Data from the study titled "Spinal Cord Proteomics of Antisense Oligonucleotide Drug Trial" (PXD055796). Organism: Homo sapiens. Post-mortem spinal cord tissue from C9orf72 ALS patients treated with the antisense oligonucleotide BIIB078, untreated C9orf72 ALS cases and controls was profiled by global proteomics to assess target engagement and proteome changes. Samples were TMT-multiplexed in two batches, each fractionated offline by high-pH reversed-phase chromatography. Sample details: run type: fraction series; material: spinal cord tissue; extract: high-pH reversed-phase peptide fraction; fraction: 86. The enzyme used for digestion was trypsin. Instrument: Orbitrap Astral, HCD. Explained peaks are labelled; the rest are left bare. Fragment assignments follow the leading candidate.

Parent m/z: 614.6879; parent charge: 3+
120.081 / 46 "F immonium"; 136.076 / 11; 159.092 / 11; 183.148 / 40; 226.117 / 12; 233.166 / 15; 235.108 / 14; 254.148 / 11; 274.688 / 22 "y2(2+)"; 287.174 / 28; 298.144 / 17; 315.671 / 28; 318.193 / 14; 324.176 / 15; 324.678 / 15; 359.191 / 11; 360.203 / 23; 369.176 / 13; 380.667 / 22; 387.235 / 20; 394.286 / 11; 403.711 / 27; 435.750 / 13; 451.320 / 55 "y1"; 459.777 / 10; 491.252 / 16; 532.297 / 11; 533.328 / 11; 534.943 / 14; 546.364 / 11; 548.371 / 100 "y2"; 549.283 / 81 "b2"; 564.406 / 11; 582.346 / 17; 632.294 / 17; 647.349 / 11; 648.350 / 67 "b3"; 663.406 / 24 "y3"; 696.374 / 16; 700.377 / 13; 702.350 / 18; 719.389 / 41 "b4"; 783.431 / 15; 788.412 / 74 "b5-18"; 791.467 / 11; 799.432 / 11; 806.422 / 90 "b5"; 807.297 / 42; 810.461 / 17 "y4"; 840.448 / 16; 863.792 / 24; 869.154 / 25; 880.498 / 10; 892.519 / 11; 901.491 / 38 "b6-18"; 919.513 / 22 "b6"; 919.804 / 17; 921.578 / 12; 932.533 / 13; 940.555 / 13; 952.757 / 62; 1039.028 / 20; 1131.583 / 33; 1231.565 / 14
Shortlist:
#1 (+304.21)-DEVASLLFDPK(+304.21), probability 0.99
PTMs: a TMTpro tag on the N-terminus and a TMTpro tag on K11
Error: -0.7 ppm
Explained intensity: 43%
Cleavages seen: 9 of 10
Observed mass: 1841.042 Da
Order taken from the database: D1-E2